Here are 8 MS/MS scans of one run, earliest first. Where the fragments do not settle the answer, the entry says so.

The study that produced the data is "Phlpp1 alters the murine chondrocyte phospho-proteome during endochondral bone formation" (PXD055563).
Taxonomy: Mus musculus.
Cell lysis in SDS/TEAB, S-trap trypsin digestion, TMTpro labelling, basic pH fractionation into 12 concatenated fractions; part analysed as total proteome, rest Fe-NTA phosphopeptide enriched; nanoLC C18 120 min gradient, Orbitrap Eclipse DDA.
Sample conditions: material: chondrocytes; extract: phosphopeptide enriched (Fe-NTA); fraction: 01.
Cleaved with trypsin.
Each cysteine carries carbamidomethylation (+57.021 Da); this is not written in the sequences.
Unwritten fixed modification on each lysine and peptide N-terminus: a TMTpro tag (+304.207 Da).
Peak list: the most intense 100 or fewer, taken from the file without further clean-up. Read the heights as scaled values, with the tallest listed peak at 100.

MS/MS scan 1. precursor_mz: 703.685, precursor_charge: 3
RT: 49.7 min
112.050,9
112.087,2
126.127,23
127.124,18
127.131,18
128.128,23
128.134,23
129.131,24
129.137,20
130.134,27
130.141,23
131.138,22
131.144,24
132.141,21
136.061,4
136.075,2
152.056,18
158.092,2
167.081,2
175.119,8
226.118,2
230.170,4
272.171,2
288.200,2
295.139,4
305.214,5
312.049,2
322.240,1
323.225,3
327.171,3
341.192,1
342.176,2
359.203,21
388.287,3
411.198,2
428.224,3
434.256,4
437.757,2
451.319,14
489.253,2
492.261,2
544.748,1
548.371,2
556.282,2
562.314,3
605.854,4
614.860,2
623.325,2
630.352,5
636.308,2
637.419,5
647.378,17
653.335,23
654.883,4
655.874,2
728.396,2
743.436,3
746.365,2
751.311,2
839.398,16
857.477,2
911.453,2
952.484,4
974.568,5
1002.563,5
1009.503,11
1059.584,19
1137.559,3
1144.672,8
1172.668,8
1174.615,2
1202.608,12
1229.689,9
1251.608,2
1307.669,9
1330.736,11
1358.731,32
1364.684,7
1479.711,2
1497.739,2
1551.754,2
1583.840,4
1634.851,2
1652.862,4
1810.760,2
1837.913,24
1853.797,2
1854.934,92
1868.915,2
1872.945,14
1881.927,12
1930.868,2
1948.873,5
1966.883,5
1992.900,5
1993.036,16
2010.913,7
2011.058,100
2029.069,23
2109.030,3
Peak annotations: 1358.731 = b10+, 130.134 = tag reporter, 131.144 = tag reporter, 129.131 = tag reporter, 126.127 = tag reporter, 128.134 = tag reporter, 130.141 = tag reporter, 653.335 = y6-H3PO4+, 128.128 = tag reporter, 131.138 = tag reporter, 132.141 = tag reporter, 359.203 = y3+, 129.137 = tag reporter, 1059.584 = b7+, 127.131 = tag reporter, 127.124 = tag reporter, 647.378 = b3+, 839.398 = y8-H3PO4+, 1009.503 = y10-H3PO4+, 1330.736 = a10+, 1229.689 = b9+, 1144.672 = a8+, 1172.668 = b8+, 175.119 = y1+, 1364.684 = y13-H3PO4+, 1002.563 = b6+, 630.352 = b3-NH3+, 974.568 = a6+, 305.214 = intact tag, 1652.862 = b13-H3PO4+, 952.484 = y9-H3PO4+, 1583.840 = b12+, 327.171 = y6-H3PO4++, 743.436 = b4-NH3+, 2109.030 = p+, 428.224 = y4-H3PO4+, 1137.559 = y11-H3PO4+, 751.311 = y6+, 1251.608 = y12-H3PO4+, 437.757 = b5++, 342.176 = y3-NH3+, 857.477 = b5-NH3+, 1479.711 = y14-H3PO4+, 158.092 = y1-NH3+, 728.396 = b11++, 556.282 = y5-H3PO4+, 112.087 = imm R-NH3, 341.192 = y3-H2O+
Interpretation: RADLNQGIGEPQS(ph)PSR, 99%
Matched intensity: 53%; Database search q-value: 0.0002; Taxon: Mus musculus; Stretches of unproven order: R1-D3, L4-N5, P14-S15

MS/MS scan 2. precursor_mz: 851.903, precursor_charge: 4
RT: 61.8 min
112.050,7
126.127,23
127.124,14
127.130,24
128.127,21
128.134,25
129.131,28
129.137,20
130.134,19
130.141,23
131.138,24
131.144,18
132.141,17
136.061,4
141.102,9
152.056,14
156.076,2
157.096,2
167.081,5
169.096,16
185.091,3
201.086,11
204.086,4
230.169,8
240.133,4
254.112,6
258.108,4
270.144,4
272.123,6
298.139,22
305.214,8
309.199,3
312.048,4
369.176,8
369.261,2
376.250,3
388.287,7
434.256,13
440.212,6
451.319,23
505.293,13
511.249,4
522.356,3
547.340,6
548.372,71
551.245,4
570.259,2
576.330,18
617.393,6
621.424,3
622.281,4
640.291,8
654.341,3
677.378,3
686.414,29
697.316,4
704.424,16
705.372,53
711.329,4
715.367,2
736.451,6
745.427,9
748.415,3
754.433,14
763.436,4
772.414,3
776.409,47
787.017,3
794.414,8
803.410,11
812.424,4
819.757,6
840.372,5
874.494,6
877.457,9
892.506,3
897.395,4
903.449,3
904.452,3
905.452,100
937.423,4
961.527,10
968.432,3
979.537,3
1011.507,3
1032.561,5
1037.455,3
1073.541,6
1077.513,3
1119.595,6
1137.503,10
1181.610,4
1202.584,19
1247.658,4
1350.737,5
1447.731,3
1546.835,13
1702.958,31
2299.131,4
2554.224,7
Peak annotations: 905.452 = b6+, 548.372 = y2+, 705.372 = b4+, 776.409 = b5+, 129.131 = tag reporter, 128.134 = tag reporter, 127.130 = tag reporter, 131.138 = tag reporter, 126.127 = tag reporter, 130.141 = tag reporter, 451.319 = y1+, 298.139 = internal-AEP, 128.127 = tag reporter, 129.137 = tag reporter, 1202.584 = b9+, 130.134 = tag reporter, 576.330 = b3+, 131.144 = tag reporter, 132.141 = tag reporter, 704.424 = y4-H3PO4+, 169.096 = internal-PA, 127.124 = tag reporter, 505.293 = b2+, 434.256 = b1+, 201.086 = internal-AE, 877.457 = a6+, 141.102 = internal-PA-CO, 369.176 = internal-AEPA, 305.214 = intact tag, 440.212 = internal-PSSPA, 272.123 = internal-AAE, 254.112 = internal-AAE-H2O, 617.393 = y3-H3PO4+, 1073.541 = b8+, 167.081 = internal-PS-H2O, 511.249 = internal-PSSPAA, 240.133 = internal-PAA, 258.108 = internal-AEG, 748.415 = a5+, 904.452 = y5+ isotope, 979.537 = y7-H3PO4+, 903.449 = y5+, 185.091 = internal-PS, 309.199 = y3-H3PO4++, 1077.513 = y7+, 677.378 = a4+, 892.506 = y6-H3PO4+, 157.096 = internal-PS-CO, 715.367 = y3+
Interpretation: EAAEAEPAEPSSPAAEAEGASASSTSS(ph)PK, 99%
Matched intensity: 71%; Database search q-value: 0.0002; Taxon: Mus musculus; Stretches of unproven order: P7-A8, P10-A22, T25-S26

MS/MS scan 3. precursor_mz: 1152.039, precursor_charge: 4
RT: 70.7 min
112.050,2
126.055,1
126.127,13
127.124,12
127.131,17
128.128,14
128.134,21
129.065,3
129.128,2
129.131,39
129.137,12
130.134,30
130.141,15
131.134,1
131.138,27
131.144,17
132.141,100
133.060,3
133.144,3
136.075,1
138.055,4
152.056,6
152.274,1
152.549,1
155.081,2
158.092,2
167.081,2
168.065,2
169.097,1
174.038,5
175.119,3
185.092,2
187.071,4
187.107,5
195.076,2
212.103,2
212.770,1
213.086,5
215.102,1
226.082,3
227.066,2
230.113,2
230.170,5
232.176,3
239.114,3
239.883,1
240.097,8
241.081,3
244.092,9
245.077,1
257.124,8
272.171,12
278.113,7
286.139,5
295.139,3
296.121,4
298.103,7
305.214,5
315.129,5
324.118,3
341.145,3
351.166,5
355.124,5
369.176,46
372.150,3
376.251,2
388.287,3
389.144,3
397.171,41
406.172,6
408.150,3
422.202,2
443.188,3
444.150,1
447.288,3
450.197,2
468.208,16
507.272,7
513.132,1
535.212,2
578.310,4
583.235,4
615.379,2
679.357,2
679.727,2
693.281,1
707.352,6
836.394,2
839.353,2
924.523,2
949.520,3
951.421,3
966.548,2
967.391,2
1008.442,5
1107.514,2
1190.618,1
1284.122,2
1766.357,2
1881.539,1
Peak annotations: 132.141 = tag reporter, 129.131 = tag reporter, 130.134 = tag reporter, 131.138 = tag reporter, 128.134 = tag reporter, 127.131 = tag reporter, 131.144 = tag reporter, 130.141 = tag reporter, 128.128 = tag reporter, 126.127 = tag reporter, 127.124 = tag reporter, 129.137 = tag reporter, 272.171 = y2+, 507.272 = b2+, 707.352 = b4+, 1008.442 = b7+, 305.214 = intact tag, 578.310 = b3+, 175.119 = y1+, 951.421 = b6+, 133.144 = tag reporter, 679.357 = a4+, 966.548 = y8-H3PO4+, 836.394 = b5+, 129.128 = tag reporter, 158.092 = y1-NH3+, 1107.514 = b8+, 131.134 = tag reporter
Interpretation: SDAEEDGVTGS(ph)QDEEDSKPKAEEDEILNRS(ph)PR, 35%; SDAEEDGVTGSQDEEDS(ph)KPKAEEDEILNRS(ph)PR, 30%; SDAEEDGVT(ph)GSQDEEDSKPKAEEDEILNRS(ph)PR, 20%; something unlisted, 15%
These differ only in where the modification sits.
Taxon: Mus musculus

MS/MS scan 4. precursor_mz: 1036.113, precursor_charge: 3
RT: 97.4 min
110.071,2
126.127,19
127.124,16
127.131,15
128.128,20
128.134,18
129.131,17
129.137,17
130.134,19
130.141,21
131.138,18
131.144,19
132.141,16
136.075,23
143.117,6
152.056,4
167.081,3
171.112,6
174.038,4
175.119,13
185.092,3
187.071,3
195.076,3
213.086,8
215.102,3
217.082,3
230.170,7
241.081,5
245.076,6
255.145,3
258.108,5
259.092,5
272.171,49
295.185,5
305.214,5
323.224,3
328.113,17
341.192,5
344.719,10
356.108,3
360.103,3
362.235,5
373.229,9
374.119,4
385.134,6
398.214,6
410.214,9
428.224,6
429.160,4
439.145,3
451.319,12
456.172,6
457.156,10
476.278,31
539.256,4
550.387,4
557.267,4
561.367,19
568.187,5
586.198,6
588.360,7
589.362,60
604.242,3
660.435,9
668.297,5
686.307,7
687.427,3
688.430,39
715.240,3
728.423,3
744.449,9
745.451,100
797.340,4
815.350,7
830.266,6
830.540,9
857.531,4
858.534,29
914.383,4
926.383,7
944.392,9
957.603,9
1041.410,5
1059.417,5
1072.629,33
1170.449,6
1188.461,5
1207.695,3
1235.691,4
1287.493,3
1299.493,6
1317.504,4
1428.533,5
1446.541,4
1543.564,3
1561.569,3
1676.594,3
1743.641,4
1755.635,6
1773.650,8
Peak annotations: 745.451 = b5+, 589.362 = b3+, 272.171 = y2+, 688.430 = b4+, 1072.629 = b8+, 476.278 = b2+, 858.534 = b6+, 136.075 = imm Y, 130.141 = tag reporter, 128.128 = tag reporter, 561.367 = a3+, 126.127 = tag reporter, 131.144 = tag reporter, 130.134 = tag reporter, 131.138 = tag reporter, 128.134 = tag reporter, 129.131 = tag reporter, 328.113 = internal-PDD, 129.137 = tag reporter, 127.124 = tag reporter, 132.141 = tag reporter, 127.131 = tag reporter, 175.119 = y1+, 457.156 = internal-PDDE, 830.540 = a6+, 957.603 = b7+, 944.392 = y8-H3PO4+, 660.435 = a4+, 1773.650 = y15-H3PO4+, 213.086 = internal-PD, 815.350 = y7-H3PO4+, 686.307 = y6-H3PO4+, 143.117 = internal-GL-CO, 586.198 = internal-PDDEE, 245.076 = internal-DE, 428.224 = y4-H3PO4+, 171.112 = internal-GL, 241.081 = internal-EE-H2O, 1188.461 = y10-H3PO4+, 305.214 = intact tag, 259.092 = internal-EE, 341.192 = y3-H3PO4+, 362.235 = b1+, 1059.417 = y9-H3PO4+, 557.267 = y5-H3PO4+, 1317.504 = y11-H3PO4+, 374.119 = internal-DEE, 1235.691 = b9+, 1446.541 = y12-H3PO4+, 255.145 = y2-NH3+, 185.092 = internal-PD-CO, 1676.594 = y14-H3PO4+, 1207.695 = a9+, 356.108 = internal-DEE-H2O, 715.240 = internal-PDDEEE, 728.423 = b5-NH3+, 217.082 = internal-ES, 1561.569 = y13-H3PO4+, 215.102 = internal-VD, 360.103 = internal-DDE
Interpretation: GNLVGLVDYPDDEEEDEEEESS(ph)PR, 99%
Matched intensity: 80%; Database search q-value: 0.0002; Taxon: Mus musculus; Stretches of unproven order: P10-S22

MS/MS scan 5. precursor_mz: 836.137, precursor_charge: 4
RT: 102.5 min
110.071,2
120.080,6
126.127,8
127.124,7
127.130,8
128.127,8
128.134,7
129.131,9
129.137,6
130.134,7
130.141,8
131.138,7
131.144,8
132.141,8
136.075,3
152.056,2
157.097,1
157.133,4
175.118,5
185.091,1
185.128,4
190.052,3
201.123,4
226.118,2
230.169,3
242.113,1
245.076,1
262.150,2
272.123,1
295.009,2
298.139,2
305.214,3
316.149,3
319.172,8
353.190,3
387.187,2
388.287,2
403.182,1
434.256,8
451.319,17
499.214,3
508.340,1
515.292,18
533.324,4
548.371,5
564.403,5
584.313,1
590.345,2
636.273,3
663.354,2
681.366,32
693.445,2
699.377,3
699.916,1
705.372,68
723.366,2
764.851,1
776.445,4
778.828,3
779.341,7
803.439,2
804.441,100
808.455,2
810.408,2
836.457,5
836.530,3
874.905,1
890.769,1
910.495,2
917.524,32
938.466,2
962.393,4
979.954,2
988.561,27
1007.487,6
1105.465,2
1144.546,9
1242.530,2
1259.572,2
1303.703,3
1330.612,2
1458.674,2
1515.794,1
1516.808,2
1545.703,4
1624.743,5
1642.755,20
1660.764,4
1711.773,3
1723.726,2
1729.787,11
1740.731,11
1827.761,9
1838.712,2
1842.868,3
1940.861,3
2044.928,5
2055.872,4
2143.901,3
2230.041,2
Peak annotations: 804.441 = b5+, 705.372 = b4+, 681.366 = y7-H3PO4+, 917.524 = b6+, 988.561 = b7+, 515.292 = y5+, 1740.731 = y17-H3PO4+, 1144.546 = b20-H2O++, 1827.761 = y18-H3PO4+, 129.131 = tag reporter, 127.130 = tag reporter, 434.256 = b1+, 131.144 = tag reporter, 132.141 = tag reporter, 130.141 = tag reporter, 128.127 = tag reporter, 319.172 = y3+, 126.127 = tag reporter, 130.134 = tag reporter, 127.124 = tag reporter, 128.134 = tag reporter, 779.341 = y7+, 131.138 = tag reporter, 129.137 = tag reporter, 175.118 = y1+, 776.445 = a5+, 185.128 = internal-IA, 201.123 = internal-LS, 533.324 = b2+, 2055.872 = y20-H3PO4+, 157.133 = internal-IA-CO, 305.214 = intact tag, 316.149 = internal-LSD, 1303.703 = b10+, 1940.861 = y19-H3PO4+, 499.214 = internal-PSGAAD, 778.828 = y15-H3PO4++, 938.466 = y9-H3PO4+, 1242.530 = y11-H3PO4+, 810.408 = y8-H3PO4+, 298.139 = internal-LSD-H2O, 262.150 = y2+, 387.187 = internal-ALSD, 1330.612 = b23++, 590.345 = b3+, 110.071 = imm H, 1105.465 = y10-H3PO4+, 1838.712 = y17+, 242.113 = internal-PSG, 403.182 = internal-SDIS, 157.097 = internal-VG, 272.123 = internal-VGD, 584.313 = y6-H3PO4+, 185.091 = internal-SP
Interpretation: EVGDVIALSDISPSGAADHS(ph)QEPS(ph)PVGSR, 90%; EVGDVIALSDIS(ph)PSGAADHSQEPS(ph)PVGSR, 10%
These differ only in where the modification sits.
Matched intensity: 75%; Taxon: Mus musculus; Stretches of unproven order: L8-D10, I11-S12, P13-E22, P25-V26

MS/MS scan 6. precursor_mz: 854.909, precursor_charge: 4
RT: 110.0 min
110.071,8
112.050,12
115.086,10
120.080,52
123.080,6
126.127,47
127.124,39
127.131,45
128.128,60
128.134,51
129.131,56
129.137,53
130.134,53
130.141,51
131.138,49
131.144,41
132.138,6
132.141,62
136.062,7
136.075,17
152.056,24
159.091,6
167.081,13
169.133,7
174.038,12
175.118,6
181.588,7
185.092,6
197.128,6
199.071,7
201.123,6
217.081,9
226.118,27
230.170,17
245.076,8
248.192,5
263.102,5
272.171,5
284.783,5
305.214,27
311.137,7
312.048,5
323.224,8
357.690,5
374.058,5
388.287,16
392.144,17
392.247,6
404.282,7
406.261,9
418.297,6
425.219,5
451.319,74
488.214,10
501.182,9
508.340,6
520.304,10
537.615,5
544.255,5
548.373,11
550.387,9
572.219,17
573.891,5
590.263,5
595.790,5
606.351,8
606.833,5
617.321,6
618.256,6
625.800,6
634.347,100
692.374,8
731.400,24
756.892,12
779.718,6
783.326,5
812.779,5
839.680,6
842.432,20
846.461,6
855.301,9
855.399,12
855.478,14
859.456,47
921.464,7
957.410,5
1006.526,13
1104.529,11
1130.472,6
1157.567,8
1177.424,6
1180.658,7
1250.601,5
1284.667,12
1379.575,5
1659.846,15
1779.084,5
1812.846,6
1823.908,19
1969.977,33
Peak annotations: 634.347 = b3+, 451.319 = y1+, 132.141 = tag reporter, 128.128 = tag reporter, 129.131 = tag reporter, 130.134 = tag reporter, 129.137 = tag reporter, 120.080 = imm F, 128.134 = tag reporter, 130.141 = tag reporter, 131.138 = tag reporter, 859.456 = b5+, 126.127 = tag reporter, 127.131 = tag reporter, 131.144 = tag reporter, 127.124 = tag reporter, 1969.977 = y13-H3PO4+, 226.118 = internal-PQ, 305.214 = intact tag, 731.400 = b4+, 842.432 = b5-NH3+, 392.144 = internal-FDE, 136.075 = imm Y, 1659.846 = y11-H3PO4+, 1006.526 = b6+, 1284.667 = y8-H3PO4+, 756.892 = y10-H3PO4++, 1104.529 = b7-NH3+, 488.214 = internal-PQFD, 520.304 = b2+, 217.081 = internal-DE-CO, 406.261 = b1+, 692.374 = y9-H3PO4++, 606.351 = a3+, 245.076 = internal-DE, 311.137 = internal-FY, 617.321 = b3-NH3+, 201.123 = internal-VT, 132.138 = tag reporter, 1250.601 = b8+, 263.102 = internal-FD
Interpretation: TNNPQFDEVFYFEVTRPCSYS(ph)K, 55%; TNNPQFDEVFYFEVTRPCS(ph)YSK, 25%; TNNPQFDEVFYFEVT(ph)RPCSYSK, 15%
These differ only in where the modification sits.
Taxon: Mus musculus

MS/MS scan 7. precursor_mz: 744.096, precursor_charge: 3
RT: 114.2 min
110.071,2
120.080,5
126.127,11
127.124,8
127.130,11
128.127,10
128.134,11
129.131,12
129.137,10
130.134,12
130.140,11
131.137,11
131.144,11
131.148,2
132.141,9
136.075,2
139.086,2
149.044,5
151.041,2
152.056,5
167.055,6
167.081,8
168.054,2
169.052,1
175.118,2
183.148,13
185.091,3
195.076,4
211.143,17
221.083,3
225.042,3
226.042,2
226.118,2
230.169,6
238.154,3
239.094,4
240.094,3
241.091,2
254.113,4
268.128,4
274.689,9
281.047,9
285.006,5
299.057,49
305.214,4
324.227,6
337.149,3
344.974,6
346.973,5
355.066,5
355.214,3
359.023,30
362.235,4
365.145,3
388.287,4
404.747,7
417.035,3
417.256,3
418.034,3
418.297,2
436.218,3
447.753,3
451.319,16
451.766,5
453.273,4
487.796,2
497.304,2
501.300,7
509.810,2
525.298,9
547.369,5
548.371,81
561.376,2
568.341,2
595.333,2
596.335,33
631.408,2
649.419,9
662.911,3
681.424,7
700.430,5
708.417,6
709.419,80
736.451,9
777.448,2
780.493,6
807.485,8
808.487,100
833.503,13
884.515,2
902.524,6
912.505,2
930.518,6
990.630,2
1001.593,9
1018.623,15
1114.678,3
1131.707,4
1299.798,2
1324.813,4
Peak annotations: 808.487 = b5+, 548.371 = y2+, 709.419 = b4+, 596.335 = b3+, 211.143 = internal-PI, 451.319 = y1+, 1018.623 = b7+, 183.148 = internal-PI-CO, 833.503 = y5+, 129.131 = tag reporter, 130.134 = tag reporter, 130.140 = tag reporter, 131.144 = tag reporter, 126.127 = tag reporter, 131.137 = tag reporter, 127.130 = tag reporter, 128.134 = tag reporter, 129.137 = tag reporter, 128.127 = tag reporter, 1001.593 = y7-H3PO4+, 132.141 = tag reporter, 649.419 = y3+, 736.451 = y4+, 274.689 = y2++, 525.298 = b2+, 127.124 = tag reporter, 167.081 = internal-PS-H2O, 681.424 = a4+, 501.300 = y7-H3PO4++, 324.227 = internal-PII, 780.493 = a5+, 902.524 = y6-H3PO4+, 451.766 = y6-H3PO4++, 1324.813 = y10-H3PO4+, 1131.707 = b8+, 305.214 = intact tag, 362.235 = b1+, 662.911 = y10-H3PO4++, 1114.678 = y8-H3PO4+, 417.256 = y5++, 185.091 = internal-PS, 990.630 = a7+, 136.075 = imm Y, 568.341 = a3+, 1299.798 = b10-H3PO4+, 497.304 = a2+, 631.408 = y3-H2O+, 131.148 = tag reporter
Interpretation: GYALVPIIVS(ph)PSTPK, 99%
Matched intensity: 71%; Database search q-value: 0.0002; Taxon: Mus musculus; Stretches of unproven order: P6-I7, V9-S10

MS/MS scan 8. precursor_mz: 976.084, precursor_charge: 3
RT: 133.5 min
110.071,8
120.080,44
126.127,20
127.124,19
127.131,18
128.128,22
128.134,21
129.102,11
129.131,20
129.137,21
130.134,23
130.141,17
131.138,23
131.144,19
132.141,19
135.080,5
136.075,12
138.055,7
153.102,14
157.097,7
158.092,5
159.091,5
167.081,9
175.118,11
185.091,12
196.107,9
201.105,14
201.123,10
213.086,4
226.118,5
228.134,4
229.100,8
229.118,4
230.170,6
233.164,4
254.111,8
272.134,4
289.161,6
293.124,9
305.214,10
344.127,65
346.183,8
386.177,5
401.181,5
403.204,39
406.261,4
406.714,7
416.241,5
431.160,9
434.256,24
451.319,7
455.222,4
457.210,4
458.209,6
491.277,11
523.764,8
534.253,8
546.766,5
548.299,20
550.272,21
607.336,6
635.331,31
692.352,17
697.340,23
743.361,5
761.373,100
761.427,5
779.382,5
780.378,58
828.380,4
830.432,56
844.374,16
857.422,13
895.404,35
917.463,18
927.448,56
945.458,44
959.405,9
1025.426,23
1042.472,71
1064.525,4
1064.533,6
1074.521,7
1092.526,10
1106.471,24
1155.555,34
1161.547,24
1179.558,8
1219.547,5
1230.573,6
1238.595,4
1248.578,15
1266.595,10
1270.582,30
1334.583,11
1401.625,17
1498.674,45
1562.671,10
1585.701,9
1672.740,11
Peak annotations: 761.373 = b6-H3PO4+, 1042.472 = y10-CH4SO+, 344.127 = internal-PMD, 780.378 = y8-CH4SO+, 1498.674 = y14-CH4SO+, 945.458 = b8-H3PO4+, 120.080 = imm F, 403.204 = y5+, 895.404 = y9-CH4SO+, 1155.555 = y11-CH4SO+, 635.331 = b4+, 1270.582 = y12-CH4SO+, 1106.471 = y10+, 434.256 = b1+, 697.340 = y7+, 130.134 = tag reporter, 131.138 = tag reporter, 1025.426 = b8-H2O+, 128.128 = tag reporter, 550.272 = y6+, 128.134 = tag reporter, 129.137 = tag reporter, 548.299 = b3+, 129.131 = tag reporter, 126.127 = tag reporter, 127.124 = tag reporter, 132.141 = tag reporter, 131.144 = tag reporter, 127.131 = tag reporter, 1401.625 = y13-CH4SO+, 130.141 = tag reporter, 692.352 = b5+, 844.374 = y8+, 175.118 = y1+, 491.277 = b2+, 1672.740 = y16-CH4SO+, 1334.583 = y12+, 305.214 = intact tag, 1092.526 = b9-H3PO4+, 1562.671 = y14+, 1266.595 = b11-H3PO4+, 431.160 = internal-SPMD, 959.405 = y9+, 1585.701 = y15-CH4SO+, 1179.558 = b10-H3PO4+, 346.183 = y4+, 607.336 = a4+, 289.161 = y3+, 1219.547 = y11+, 386.177 = y5-NH3+, 158.092 = y1-NH3+, 406.261 = a1+, 457.210 = internal-PMDI, 272.134 = y3-NH3+
Interpretation: EGGSGS(ph)PSFSSPMDIFDM(ox)FFGGGGR, 80%; EGGSGSPS(ph)FSSPMDIFDM(ox)FFGGGGR, 15%
These differ only in where the modification sits.
Taxon: Mus musculus